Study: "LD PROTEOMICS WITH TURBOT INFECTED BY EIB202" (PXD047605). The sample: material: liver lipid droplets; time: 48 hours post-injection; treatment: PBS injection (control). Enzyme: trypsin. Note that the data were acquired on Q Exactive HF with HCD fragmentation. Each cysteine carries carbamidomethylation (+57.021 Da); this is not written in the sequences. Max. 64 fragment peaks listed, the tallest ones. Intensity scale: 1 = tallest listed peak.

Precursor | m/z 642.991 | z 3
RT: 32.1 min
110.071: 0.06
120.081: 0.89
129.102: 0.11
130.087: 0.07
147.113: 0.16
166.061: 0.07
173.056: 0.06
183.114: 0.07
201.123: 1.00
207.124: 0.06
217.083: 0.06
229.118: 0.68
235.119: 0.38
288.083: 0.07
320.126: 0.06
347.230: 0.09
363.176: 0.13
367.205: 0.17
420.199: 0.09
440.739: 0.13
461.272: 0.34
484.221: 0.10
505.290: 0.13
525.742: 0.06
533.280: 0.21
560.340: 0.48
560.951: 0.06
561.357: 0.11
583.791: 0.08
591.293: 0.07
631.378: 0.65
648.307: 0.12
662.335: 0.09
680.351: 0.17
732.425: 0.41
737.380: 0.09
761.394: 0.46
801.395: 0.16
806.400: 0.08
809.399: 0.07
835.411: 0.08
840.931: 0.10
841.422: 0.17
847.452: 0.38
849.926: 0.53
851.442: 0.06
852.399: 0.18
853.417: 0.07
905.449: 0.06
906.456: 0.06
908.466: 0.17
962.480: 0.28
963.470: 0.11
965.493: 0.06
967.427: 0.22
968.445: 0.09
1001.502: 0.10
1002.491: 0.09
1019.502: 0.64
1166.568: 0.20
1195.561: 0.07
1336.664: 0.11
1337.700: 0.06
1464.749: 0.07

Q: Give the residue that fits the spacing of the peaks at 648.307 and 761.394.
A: Gap of 113.087 observed, consistent with residue mass 113.084 for leucine or isoleucine (L/I).

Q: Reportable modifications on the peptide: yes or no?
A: No, none.

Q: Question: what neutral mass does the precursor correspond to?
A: The calculation (m/z − 1.00728) × 3 returns 1925.951 Da.

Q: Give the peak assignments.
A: y1 +K at 147.11, y3 +SI at 347.23, y4 +N at 461.27, y5 +V at 560.34, y6 +A at 631.38, y7 +T at 732.43, y8 +D at 847.45, y9 +D at 962.48, y10 +G at 1019.50, y11 +F at 1166.57, y11 2+ at 583.79, y13 +GL at 1336.66, y14 +Q at 1464.75, y15 2+ +H at 801.40, y16 2+ +P at 849.93, b2 +VE at 229.12, b5 +PHQ at 591.29, b6 +G at 648.31, b7 +L at 761.39, b8 +F at 908.47, b9 +G at 965.49, y1-H2O at 129.10, y1-NH3 at 130.09, y10-H2O at 1001.50, y16-H2O 2+ at 840.93, y16-NH3 2+ at 841.42, y17-H2O 2+ at 905.45, a2 at 201.12, int. GD at 173.06, int. PH-CO at 207.12, int. DT at 217.08, int. PH at 235.12, int. GDD at 288.08, int. FGD at 320.13, int. PHQ at 363.18, int. PHQG at 420.20, int. PHQGL at 533.28, int. PHQGLF at 680.35, imm H at 110.07, imm F at 120.08

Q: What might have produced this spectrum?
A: VEPHQGLFGDDTAVNSIK
Probability: 0.99